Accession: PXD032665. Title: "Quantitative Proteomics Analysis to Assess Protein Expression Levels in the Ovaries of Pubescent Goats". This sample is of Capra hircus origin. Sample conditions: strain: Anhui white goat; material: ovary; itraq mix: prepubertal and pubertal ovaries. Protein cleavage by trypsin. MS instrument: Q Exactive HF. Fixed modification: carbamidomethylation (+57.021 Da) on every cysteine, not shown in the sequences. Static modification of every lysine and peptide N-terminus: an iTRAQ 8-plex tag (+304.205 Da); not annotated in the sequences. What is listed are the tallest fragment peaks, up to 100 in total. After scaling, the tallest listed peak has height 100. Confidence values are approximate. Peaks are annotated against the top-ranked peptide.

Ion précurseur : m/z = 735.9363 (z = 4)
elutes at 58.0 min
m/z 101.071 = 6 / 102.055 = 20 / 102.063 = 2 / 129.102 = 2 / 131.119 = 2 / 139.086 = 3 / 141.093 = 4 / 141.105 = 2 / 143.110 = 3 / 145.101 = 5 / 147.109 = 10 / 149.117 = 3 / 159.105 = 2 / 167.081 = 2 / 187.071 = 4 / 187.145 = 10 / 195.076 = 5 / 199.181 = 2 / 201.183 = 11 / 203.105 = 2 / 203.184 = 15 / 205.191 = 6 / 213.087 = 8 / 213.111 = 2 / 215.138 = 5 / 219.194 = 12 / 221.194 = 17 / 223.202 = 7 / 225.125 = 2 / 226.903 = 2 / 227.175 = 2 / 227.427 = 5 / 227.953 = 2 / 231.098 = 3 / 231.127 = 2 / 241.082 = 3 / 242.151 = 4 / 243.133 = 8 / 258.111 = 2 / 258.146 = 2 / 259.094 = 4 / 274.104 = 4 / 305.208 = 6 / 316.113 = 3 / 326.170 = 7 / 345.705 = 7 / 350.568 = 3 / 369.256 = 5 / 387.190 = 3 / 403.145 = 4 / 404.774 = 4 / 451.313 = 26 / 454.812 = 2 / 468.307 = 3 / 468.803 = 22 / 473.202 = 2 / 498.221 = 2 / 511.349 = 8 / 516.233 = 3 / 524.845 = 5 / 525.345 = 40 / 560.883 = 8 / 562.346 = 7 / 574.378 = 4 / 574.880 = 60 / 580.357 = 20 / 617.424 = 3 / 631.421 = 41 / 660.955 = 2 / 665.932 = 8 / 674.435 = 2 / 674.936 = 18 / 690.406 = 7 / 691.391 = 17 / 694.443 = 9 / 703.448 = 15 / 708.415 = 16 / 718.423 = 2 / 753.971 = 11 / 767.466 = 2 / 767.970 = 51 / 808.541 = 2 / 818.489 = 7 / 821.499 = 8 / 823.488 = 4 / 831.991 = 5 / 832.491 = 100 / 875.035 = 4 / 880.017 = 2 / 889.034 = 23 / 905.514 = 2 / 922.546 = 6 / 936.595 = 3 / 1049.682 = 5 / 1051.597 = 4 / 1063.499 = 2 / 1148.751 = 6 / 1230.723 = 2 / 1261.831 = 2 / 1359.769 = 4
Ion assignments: 451.313 y(1), 580.357 y(2), 708.415 y(3), 821.499 y(4), 922.546 y(5), 1051.597 y(6), 369.256 b(1)++, 808.541 b(2), 404.774 b(2)++, 936.595 b(3), 468.803 b(3)++, 1049.682 b(4), 525.345 b(4)++, 1148.751 b(5), 574.880 b(5)++, 1261.831 b(6), 631.421 b(6)++, 674.936 b(7)++, 703.448 b(8)++, 767.970 b(9)++, 832.491 b(10)++, 889.034 b(11)++, 562.346 y(2)-H2O, 690.406 y(3)-H2O, 691.391 y(3)-NH3, 345.705 y(3)-H2O++, 905.514 y(5)-NH3, 665.932 b(7)-H2O++, 694.443 b(8)-H2O++, 823.488 b(10)-H2O++, 880.017 b(11)-H2O++, 187.071 int. GE, 187.145 int. TL-CO, 213.087 int. ET-H2O, 215.138 int. TL, 227.175 int. LL, 231.098 int. ET, 243.133 int. EL, 316.113 int. GEE, 403.145 int. SGEE, 101.071 imm Q, 102.055 imm E, 305.208 cleaved tag
Best match: KAQLVLSGEELLETLQEK (0.99)
Mass error: -5.1 ppm | Backbone bonds with an ion: 17 of 17 | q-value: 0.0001 | Neutral mass: 2939.716 Da | Order not fixed by the main ion series: none